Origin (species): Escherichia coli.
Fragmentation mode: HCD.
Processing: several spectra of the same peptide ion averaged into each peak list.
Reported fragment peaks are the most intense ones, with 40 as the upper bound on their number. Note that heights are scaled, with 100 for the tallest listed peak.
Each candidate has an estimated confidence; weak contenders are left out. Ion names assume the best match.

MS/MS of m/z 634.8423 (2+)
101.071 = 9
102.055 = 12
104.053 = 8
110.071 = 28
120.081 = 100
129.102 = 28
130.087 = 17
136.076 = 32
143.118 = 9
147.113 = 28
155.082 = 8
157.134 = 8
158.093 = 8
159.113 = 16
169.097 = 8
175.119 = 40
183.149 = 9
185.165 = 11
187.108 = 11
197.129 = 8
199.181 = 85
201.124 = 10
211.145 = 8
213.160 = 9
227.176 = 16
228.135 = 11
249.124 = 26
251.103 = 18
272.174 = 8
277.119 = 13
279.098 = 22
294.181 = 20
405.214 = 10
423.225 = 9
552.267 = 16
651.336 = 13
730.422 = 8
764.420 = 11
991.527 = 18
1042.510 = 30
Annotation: y1 +K at 147.113; y2 +F at 294.181; y3 +E at 423.225; y4 +E at 552.267; y5 +V at 651.336; y6 +L at 764.420; y8 +N[Deamidated]Y at 1042.510; b2 +LI at 227.176; y1-H2O at 129.102; y1-NH3 at 130.087; y3-H2O at 405.214; a2 at 199.181; int LV-CO at 185.165; int LV at 213.160; int EF-CO at 249.124; int N[Deamidated]Y-CO at 251.103; int EF at 277.119; int N[Deamidated]Y at 279.098; imm. E at 102.055; imm. F at 120.081; imm. Y at 136.076
First choice: LIN[Deamidated]YLVEEFK
ID confidence: very high, 99%
Modified residues: deamidation on N3
Monoisotopic mass: 1267.6700 Da
Explained intensity: 69%
Bonds covered: 7 of 9
Source protein: Chaperone protein DnaK (dnaK, P0A6Y8)
Taxon: Escherichia coli
Residues whose order the peaks leave open: N3-Y4